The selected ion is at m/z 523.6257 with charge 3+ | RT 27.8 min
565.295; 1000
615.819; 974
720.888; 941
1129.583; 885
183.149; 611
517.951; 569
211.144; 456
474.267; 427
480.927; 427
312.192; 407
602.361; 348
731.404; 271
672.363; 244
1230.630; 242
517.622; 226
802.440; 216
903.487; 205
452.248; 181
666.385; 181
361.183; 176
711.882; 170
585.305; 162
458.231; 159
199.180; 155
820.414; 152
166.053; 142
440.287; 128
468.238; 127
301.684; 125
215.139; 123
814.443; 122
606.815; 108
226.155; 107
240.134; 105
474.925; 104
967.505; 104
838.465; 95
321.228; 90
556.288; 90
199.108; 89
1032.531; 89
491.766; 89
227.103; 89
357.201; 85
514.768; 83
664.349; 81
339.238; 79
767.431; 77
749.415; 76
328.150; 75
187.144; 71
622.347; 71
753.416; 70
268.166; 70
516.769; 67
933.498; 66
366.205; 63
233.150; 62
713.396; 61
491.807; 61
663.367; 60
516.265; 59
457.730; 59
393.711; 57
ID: KPITPETAEKLARD (confident)
PTMs: none; Formula: C68H117N19O23; Calculated mass: 1567.8570 Da; Precursor error: -1.1 ppm; Explained intensity: 84%; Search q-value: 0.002; Organism: Homo sapiens; Measured neutral mass: 1567.855 Da
Ion assignments:
361.183,y3
474.267,y4
602.361,y5
301.684,y5^2+
731.404,y6
366.205,y6^2+
802.440,y7
903.487,y8
452.248,y8^2+
1032.531,y9
516.769,y9^2+
1129.583,y10
565.295,y10^2+
1230.630,y11
615.819,y11^2+
672.363,y12^2+
720.888,y13^2+
480.927,y13^3+
226.155,b2
339.238,b3
440.287,b4
666.385,b6
767.431,b7
838.465,b8
967.505,b9
713.396,y6-18
357.201,y6-18^2+
556.288,y10-18^2+
606.815,y11-18^2+
711.882,y13-18^2+
321.228,b3-18
749.415,b7-18
517.622,parent-18^3+
517.951,parent-17^3+
183.149,int(PI-28)
187.144,int(IT-28)
199.108,int(TP)
211.144,int(PI)
215.139,int(IT)
227.103,int(PE)
312.192,int(PIT)
328.150,int(TPE)

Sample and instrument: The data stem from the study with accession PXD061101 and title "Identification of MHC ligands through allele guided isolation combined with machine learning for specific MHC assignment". The analysed material came from Homo sapiens. W6/32 immunoprecipitation of MHC class I from CHAPS lysates, TFA elution, split onto C18 Sep-Pak with 5/20/35/50% ACN or sequential elution, C18 desalting; nanoLC (EASY-nLC 1200, C18-AQ, 44 min) on Orbitrap Exploris 480 / Q Exactive, DDA. Sample conditions: strain: LP-1; material: cell line MHC class I immunopeptides; extract: 50% acetonitrile C18 elution. Take into account that no protease digestion was applied to these peptides. MS/MS fragmentation: HCD.